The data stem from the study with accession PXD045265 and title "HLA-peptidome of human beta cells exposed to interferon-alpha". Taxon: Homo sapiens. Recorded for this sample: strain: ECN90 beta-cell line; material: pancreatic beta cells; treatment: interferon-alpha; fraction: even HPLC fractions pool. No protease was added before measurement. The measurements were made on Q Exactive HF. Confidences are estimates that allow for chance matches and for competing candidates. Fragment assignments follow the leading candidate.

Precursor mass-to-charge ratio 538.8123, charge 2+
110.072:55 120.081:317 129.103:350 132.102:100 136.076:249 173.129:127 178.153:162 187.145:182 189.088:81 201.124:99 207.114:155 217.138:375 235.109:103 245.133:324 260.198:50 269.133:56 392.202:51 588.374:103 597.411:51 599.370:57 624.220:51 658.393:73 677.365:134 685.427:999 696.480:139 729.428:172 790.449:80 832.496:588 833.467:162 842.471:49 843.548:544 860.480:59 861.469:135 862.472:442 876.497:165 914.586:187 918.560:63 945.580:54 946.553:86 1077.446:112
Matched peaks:
  120.081 immonium F
  129.103 y1-18
  217.138 a2
  245.133 b2
  260.198 y2
  392.202 b3
  588.374 y6
  685.427 y7
  832.496 y8
  945.580 y9
Candidate: MLFPGSIALK
Match probability: 0.99
Other candidates: none close
Chemical formula: C51H85N11O12S; Monoisotopic mass: 1075.6100 Da; Intensity explained: 44%; Bond coverage: 5 of 9; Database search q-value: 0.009; Protein match: Microtubule-associated protein RP/EB family member 1 (MAPRE1, Q15691); Residues: 50-59; Protein's organism: Homo sapiens; Residues whose order the peaks leave open: G5-A8, L9-K10